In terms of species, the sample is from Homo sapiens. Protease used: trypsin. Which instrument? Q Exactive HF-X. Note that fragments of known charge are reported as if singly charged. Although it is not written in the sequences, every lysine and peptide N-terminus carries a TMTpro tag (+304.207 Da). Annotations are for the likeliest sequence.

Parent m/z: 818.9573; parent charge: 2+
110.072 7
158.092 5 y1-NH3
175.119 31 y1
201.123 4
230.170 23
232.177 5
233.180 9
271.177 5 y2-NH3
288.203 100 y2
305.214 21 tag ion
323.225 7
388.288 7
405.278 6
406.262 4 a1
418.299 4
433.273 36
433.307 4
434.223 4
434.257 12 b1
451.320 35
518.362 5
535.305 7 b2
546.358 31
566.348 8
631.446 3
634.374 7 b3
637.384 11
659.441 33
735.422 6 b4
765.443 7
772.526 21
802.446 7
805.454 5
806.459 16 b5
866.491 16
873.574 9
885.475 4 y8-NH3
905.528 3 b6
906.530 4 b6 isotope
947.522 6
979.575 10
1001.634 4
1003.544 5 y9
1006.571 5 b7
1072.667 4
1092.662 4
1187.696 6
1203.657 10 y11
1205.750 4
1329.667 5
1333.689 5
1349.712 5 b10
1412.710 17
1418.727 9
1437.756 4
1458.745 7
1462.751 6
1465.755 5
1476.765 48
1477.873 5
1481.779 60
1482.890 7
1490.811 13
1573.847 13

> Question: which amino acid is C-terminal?
Residue: arginine (R).

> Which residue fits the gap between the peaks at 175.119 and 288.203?
The interval measures 113.084 and matches leucine or isoleucine (L/I), residue mass 113.084.

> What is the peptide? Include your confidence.
1) ETVTAVTVQ(deam)DLR | fairly high, 95%

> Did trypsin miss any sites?
None present.

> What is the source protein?
Titin (TTN, Q8WZ42), residues 30649 to 30660.